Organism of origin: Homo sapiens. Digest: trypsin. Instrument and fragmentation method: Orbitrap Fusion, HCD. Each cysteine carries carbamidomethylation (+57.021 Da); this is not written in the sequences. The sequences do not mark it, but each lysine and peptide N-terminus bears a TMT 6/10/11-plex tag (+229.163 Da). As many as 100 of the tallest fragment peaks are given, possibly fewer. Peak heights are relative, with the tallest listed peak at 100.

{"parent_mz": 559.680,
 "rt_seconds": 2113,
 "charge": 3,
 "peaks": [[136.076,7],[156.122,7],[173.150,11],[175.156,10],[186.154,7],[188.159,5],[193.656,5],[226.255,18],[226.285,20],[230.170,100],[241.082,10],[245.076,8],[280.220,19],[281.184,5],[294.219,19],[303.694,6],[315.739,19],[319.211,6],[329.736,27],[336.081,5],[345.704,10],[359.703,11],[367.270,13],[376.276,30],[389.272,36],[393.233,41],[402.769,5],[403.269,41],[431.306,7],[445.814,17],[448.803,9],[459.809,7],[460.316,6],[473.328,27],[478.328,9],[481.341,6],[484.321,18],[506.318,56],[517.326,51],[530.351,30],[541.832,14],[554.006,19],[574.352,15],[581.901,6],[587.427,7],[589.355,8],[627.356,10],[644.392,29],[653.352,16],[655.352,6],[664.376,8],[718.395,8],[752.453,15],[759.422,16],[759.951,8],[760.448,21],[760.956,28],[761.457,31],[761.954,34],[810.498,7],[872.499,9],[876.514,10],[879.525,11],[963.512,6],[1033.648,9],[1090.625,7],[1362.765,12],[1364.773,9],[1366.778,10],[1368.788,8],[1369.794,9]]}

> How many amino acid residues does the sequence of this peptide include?
Length: 9 residues.

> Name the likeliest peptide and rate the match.
KAFLDNGPK - high

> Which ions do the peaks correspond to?
230.170 whole tag
294.219 b1++
329.736 b2++
376.276 y1+
403.269 b3++
459.809 b4++
473.328 y2+
517.326 b5++
530.351 y3+
554.006 parent-NH3+++
574.352 b6++
587.427 b1+
627.356 y4-NH3+
644.392 y4+
759.422 y5+
872.499 y6+
1033.648 b5+
1090.625 y8+

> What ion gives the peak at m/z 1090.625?
m/z 1090.625 is identified as y8+, representing the last 8 residues (AFLDNGPK), charge 1+.

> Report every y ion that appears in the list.
y1, y2, y3, y4, y5, y6 and y8.